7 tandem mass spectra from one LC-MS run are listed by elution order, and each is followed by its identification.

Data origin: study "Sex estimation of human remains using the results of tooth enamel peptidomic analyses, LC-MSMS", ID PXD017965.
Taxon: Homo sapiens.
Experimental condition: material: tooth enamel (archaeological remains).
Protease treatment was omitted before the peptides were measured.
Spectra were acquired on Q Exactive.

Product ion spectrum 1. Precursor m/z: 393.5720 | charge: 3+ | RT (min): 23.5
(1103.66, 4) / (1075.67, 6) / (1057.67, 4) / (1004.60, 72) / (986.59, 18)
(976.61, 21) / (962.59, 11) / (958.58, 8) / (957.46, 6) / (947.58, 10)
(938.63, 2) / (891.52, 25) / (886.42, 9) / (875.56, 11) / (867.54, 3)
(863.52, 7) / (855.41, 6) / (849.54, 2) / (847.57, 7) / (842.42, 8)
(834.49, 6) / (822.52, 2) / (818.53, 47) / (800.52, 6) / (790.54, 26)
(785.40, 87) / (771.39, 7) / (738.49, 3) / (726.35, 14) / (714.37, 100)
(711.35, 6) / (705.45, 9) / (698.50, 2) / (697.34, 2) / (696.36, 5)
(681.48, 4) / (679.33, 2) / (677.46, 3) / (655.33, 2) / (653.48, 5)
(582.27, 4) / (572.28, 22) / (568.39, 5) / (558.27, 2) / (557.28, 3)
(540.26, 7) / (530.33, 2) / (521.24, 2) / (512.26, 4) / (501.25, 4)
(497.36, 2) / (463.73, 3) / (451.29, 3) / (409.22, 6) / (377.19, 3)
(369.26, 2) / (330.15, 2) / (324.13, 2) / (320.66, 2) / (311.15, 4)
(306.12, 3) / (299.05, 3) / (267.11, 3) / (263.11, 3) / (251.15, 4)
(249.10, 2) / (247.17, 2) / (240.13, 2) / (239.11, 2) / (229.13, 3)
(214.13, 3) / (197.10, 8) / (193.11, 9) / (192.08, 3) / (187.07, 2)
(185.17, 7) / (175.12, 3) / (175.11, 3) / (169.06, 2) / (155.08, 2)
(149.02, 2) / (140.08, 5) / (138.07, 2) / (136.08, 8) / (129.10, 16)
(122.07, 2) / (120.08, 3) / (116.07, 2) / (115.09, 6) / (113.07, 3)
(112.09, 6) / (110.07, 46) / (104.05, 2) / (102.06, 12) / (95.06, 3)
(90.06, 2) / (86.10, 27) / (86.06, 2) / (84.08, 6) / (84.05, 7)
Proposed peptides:
* LVRKALHEGVG (prob. 99%)
Fragment ions: 84.05 is imm(E-H2O), 84.08 is imm(K-NH3), 86.10 is imm(L/I), 102.06 is imm(E), 110.07 is imm(H), 112.09 is imm(R-NH3), 175.11 is y2, 185.17 is a2, 306.12 is internal HEG-H2O, 324.13 is internal HEG, 369.26 is b3, 497.36 is b4, 568.39 is b5, 653.48 is a6, 681.48 is b6, 790.54 is a7, 800.52 is b7-H2O, 818.53 is b7, 947.58 is b8, 976.61 is a9, 986.59 is b9-H2O, 1004.60 is b9, 1075.67 is a10, 1103.66 is b10

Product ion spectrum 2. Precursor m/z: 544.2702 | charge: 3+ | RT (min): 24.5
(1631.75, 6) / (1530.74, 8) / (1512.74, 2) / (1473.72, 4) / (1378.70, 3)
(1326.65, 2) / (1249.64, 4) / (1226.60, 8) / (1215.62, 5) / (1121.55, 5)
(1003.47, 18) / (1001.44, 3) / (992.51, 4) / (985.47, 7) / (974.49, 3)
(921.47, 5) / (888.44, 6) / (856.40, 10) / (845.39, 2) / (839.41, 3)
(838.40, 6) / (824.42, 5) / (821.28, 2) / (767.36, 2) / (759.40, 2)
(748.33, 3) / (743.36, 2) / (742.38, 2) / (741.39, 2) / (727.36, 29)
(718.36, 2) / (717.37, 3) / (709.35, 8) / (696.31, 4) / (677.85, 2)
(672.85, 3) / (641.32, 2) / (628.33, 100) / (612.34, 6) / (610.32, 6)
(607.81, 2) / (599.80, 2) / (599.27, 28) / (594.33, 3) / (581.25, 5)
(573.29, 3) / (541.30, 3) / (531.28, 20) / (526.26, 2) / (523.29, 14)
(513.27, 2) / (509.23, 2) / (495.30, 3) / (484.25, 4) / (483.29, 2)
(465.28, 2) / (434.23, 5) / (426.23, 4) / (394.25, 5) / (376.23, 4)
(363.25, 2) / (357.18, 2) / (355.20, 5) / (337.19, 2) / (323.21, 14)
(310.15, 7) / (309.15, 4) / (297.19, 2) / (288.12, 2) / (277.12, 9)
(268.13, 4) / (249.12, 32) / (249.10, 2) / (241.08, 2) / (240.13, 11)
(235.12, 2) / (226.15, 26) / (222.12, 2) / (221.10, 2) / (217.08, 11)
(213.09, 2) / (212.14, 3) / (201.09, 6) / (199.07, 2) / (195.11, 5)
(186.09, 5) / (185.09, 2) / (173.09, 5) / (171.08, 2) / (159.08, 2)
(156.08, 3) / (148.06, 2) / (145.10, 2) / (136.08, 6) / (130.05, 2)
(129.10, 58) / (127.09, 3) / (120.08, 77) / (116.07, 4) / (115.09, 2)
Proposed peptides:
* FEKPKEEDPPKAES (prob. 99%)
Fragment ions: 120.08 is imm(F), 173.09 is internal AE-CO, 185.09 is internal DP-CO, 195.11 is internal PP, 201.09 is internal AE, 213.09 is internal DP, 217.08 is y2-H2O, 226.15 is internal KP, 249.12 is a2, 277.12 is b2, 288.12 is y3-H2O, 297.19 is internal PKA, 323.21 is internal PPK, 337.19 is internal EKP-H2O, 355.20 is internal EKP, 394.25 is internal PPKA, 426.23 is internal PKAE, 434.23 is y4, 483.29 is internal EKPK, 513.27 is y5-H2O, 523.29 is internal PPKAE, 531.28 is y5, 599.27 is internal PKEED, 610.32 is y6-H2O, 628.33 is y6, 677.85 is y12++, 741.39 is b6-H2O, 742.38 is y13++, 743.36 is y7, 759.40 is b6, 888.44 is b7, 985.47 is b8-H2O, 1001.44 is y9, 1003.47 is b8, 1226.60 is y11, 1378.70 is b12-H2O

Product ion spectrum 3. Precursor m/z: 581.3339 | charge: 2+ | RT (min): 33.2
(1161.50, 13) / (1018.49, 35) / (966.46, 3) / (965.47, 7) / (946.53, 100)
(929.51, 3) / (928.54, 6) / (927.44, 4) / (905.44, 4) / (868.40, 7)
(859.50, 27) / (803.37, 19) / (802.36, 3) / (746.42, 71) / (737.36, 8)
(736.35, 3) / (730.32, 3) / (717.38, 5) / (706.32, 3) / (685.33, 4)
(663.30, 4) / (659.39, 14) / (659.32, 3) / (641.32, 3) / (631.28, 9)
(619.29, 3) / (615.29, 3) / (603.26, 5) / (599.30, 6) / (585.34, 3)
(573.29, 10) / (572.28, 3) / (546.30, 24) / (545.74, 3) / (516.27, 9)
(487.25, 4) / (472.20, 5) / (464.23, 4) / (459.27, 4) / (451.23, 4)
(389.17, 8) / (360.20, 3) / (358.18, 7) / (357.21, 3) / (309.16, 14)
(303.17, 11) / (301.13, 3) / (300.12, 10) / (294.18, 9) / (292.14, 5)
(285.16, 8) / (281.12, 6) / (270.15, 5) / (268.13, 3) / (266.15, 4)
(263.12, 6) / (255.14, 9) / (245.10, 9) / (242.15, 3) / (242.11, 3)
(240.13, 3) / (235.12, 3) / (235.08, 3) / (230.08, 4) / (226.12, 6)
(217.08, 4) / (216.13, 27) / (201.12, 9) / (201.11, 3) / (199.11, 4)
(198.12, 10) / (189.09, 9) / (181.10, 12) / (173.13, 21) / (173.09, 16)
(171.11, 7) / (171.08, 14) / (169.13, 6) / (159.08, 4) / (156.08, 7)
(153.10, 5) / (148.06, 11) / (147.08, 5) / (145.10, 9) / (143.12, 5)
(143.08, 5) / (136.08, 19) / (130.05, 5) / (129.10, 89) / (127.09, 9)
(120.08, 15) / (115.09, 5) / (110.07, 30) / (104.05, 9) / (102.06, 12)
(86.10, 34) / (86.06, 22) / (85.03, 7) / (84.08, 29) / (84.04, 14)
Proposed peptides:
* SKSISISVARGG (prob. 99%)
Fragment ions: 84.08 is imm(K-NH3), 86.10 is imm(L/I), 198.12 is b2-H2O, 199.11 is b2-NH3, 216.13 is b2, 285.16 is b3-H2O, 303.17 is b3, 360.20 is y4, 459.27 is y5, 546.30 is y6, 659.39 is y7, 746.42 is y8, 859.50 is y9, 929.51 is y10-NH3, 946.53 is y10

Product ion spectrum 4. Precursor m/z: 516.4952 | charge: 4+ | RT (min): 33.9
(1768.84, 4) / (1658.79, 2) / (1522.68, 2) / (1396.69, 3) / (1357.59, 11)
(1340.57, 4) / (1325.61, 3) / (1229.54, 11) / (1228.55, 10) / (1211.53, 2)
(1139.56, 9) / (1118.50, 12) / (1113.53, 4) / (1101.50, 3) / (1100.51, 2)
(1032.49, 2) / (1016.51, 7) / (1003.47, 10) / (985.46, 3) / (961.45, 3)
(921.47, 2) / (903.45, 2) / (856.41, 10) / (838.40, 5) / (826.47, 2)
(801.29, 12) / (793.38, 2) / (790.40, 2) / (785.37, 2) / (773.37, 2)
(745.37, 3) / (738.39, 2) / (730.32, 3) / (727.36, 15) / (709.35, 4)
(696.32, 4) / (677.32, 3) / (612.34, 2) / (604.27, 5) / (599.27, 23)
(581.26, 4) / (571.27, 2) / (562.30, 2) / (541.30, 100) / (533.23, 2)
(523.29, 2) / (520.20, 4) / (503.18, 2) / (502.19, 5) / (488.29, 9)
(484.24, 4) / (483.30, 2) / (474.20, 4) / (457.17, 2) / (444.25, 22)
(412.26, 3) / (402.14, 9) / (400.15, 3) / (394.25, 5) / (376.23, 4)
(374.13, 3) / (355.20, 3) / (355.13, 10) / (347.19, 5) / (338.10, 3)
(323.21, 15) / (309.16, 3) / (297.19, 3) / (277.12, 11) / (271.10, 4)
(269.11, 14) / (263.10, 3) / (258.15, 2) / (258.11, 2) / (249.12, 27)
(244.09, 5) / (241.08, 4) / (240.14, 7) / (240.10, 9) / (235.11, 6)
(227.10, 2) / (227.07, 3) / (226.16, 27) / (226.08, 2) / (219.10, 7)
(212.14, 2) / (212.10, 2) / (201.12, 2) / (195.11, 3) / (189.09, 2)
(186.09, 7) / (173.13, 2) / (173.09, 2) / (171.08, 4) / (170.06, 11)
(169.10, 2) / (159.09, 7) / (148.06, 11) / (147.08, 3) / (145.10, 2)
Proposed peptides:
* FEQDFEKPKEEDPPKAE (prob. 99%)
Fragment ions: 148.06 is y1, 219.10 is y2, 249.12 is a2, 277.12 is b2, 297.19 is internal PKA, 323.21 is internal PPK, 347.19 is y3, 355.20 is internal EKP, 394.25 is internal PPKA, 444.25 is y4, 484.24 is internal PKEE, 502.19 is b4-H2O, 503.18 is b4-NH3, 520.20 is b4, 523.29 is y5-H2O, 541.30 is y5, 599.27 is internal PKEED, 696.32 is internal PKEEDP, 785.37 is y7, 1139.56 is y10, 1396.69 is y12, 1522.68 is b12, 1658.79 is y14, 1768.84 is y15-H2O

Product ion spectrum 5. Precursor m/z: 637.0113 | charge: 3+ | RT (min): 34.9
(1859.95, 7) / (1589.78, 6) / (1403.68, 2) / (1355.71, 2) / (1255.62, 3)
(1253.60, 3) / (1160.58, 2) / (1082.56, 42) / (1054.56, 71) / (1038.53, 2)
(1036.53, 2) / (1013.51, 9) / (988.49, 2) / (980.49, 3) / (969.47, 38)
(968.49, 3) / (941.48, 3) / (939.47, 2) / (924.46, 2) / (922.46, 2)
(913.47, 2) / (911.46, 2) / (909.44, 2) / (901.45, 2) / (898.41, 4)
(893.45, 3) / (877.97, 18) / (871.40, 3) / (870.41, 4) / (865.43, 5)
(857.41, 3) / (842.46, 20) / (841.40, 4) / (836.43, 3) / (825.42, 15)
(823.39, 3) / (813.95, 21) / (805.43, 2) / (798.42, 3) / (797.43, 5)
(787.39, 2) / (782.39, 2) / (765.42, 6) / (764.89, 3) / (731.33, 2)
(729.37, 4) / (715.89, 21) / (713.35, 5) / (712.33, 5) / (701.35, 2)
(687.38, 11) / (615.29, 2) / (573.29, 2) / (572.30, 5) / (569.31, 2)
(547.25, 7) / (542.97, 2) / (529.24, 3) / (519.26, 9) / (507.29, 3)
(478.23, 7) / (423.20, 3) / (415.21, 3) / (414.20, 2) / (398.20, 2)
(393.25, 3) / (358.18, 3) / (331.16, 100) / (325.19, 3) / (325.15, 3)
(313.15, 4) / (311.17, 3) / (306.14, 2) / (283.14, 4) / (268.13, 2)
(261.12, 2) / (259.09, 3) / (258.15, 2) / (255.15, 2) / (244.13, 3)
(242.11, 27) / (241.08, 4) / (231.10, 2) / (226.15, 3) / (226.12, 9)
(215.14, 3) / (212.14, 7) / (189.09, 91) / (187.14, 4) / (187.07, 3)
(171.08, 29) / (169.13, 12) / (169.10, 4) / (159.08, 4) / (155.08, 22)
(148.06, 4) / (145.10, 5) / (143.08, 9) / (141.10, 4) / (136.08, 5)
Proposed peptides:
* GPAGPVGPVGARGPAGPQGPRG (prob. 90%)
Fragment ions: 155.08 is b2, 226.12 is b3, 255.15 is a4, 283.14 is b4, 687.38 is y15++, 715.89 is y16++, 765.42 is y17++, 805.43 is y18-NH3++, 813.95 is y18++, 836.43 is y9, 842.46 is y19++, 877.97 is y20++, 893.45 is y10

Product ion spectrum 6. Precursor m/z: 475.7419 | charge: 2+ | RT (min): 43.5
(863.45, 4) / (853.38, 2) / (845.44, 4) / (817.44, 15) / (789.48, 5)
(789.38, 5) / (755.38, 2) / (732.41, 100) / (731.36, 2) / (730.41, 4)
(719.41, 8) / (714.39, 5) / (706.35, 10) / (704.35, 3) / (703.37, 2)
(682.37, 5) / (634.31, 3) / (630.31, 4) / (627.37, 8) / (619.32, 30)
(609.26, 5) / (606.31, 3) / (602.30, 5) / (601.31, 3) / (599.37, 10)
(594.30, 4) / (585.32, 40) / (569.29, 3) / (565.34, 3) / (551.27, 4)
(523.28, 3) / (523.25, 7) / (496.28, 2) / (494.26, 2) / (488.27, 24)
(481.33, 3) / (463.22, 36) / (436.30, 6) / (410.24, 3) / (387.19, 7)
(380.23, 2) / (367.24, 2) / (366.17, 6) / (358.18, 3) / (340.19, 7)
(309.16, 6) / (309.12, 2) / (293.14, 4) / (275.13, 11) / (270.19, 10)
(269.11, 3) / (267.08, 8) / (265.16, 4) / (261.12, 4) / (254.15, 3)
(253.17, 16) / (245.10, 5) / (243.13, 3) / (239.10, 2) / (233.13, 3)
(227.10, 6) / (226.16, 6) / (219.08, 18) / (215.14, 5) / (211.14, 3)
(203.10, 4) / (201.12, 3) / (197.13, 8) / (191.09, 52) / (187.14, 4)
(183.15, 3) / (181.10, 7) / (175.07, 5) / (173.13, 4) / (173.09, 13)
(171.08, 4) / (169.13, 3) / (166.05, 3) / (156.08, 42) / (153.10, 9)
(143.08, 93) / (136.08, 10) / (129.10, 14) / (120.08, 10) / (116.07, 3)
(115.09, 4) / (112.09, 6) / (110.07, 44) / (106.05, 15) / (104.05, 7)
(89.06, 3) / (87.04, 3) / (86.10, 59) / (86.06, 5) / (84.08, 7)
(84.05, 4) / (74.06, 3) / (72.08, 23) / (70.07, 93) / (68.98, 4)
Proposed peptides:
* SMIRPPYS (prob. 99%)
Fragment ions: 70.07 is imm(P), 86.10 is imm(L/I), 104.05 is imm(M), 106.05 is y1, 112.09 is imm(R-NH3), 136.08 is imm(Y), 191.09 is a2, 219.08 is b2, 261.12 is internal PY, 269.11 is y2, 270.19 is internal IR, 358.18 is internal PPY, 366.17 is y3, 367.24 is internal IRP, 463.22 is y4, 488.27 is b4, 585.32 is b5, 601.31 is y5-H2O, 602.30 is y5-NH3, 619.32 is y5, 682.37 is b6, 714.39 is y6-H2O, 732.41 is y6, 817.44 is a7, 845.44 is b7, 863.45 is y7

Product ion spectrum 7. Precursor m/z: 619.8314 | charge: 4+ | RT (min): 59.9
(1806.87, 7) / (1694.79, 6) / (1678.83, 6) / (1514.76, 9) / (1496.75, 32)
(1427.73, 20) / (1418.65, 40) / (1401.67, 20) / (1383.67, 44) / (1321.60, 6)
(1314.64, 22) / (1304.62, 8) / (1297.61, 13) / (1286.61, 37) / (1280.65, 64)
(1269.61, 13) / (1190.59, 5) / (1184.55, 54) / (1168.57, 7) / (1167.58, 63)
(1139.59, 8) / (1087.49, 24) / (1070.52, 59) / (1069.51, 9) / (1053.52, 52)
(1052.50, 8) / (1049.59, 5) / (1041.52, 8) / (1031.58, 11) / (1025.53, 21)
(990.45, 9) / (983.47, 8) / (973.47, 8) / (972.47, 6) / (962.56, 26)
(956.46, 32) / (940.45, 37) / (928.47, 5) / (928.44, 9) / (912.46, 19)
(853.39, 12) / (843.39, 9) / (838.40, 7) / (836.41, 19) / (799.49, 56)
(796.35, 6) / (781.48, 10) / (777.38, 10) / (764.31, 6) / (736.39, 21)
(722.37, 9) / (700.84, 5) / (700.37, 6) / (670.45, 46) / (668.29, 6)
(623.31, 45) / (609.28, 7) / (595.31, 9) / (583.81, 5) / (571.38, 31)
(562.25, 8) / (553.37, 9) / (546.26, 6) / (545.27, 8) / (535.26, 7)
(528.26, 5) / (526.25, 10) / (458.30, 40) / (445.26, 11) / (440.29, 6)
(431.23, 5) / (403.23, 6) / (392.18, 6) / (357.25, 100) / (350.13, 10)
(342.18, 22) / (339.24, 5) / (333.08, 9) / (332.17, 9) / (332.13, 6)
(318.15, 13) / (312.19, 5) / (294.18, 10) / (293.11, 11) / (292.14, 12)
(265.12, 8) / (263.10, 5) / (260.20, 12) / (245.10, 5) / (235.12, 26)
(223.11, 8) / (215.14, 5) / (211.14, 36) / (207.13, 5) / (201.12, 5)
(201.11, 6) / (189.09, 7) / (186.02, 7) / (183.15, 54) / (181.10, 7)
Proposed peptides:
* LPPHPGHPGYINFSYEVLTPLK (prob. 99%)
Fragment ions: 183.15 is a2, 211.14 is b2, 260.20 is y2, 292.14 is internal HPG, 294.18 is internal LTP-H2O, 312.19 is internal LTP, 318.15 is internal PGY, 332.17 is internal PPH, 339.24 is y3-H2O, 357.25 is y3, 392.18 is internal YEV, 431.23 is internal PGYI, 440.29 is y4-H2O, 445.26 is b4, 458.30 is y4, 526.25 is internal PHPGH, 545.27 is internal PGYIN, 553.37 is y5-H2O, 571.38 is y5, 583.81 is b11++, 609.28 is internal PGHPGY, 623.31 is internal PPHPGH, 670.45 is y6, 736.39 is b7, 781.48 is y7-H2O, 799.49 is y7, 962.56 is y8, 1031.58 is y9-H2O, 1049.59 is y9, 1280.65 is b12, 1427.73 is b13, 1496.75 is b14-H2O, 1514.76 is b14, 1806.87 is b16